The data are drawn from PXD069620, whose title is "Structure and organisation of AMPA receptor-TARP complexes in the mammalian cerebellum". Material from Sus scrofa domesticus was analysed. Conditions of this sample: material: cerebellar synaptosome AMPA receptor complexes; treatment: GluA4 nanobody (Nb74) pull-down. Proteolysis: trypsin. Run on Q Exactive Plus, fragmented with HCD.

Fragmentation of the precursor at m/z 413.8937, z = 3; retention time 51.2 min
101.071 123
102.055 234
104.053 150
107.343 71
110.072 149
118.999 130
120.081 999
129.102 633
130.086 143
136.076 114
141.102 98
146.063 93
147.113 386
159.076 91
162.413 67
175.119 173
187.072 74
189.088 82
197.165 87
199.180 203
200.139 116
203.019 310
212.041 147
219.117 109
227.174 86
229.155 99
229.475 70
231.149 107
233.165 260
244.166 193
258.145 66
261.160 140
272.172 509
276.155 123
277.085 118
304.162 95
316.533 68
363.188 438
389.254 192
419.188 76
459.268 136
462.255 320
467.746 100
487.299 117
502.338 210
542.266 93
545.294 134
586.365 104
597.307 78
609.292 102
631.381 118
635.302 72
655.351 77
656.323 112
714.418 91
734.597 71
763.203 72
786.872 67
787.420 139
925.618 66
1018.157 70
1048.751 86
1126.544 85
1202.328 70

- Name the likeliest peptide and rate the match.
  {"KLFLEM[+15.9949]VSEK": "confident, 99%"}

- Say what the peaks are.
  {"Imm-E": 102.055, "Imm-M": 104.053, "Imm-F": 120.081, "y1-18": 129.102, "y1-17": 130.086, "y1": 147.113, "y2-18": 258.145, "y2": 276.155, "y3": 363.188, "b3": 389.254, "y4": 462.255, "b4": 502.338, "y5-64": 545.294, "y5": 609.292, "b5": 631.381, "b6-64": 714.418, "y7-64": 787.420}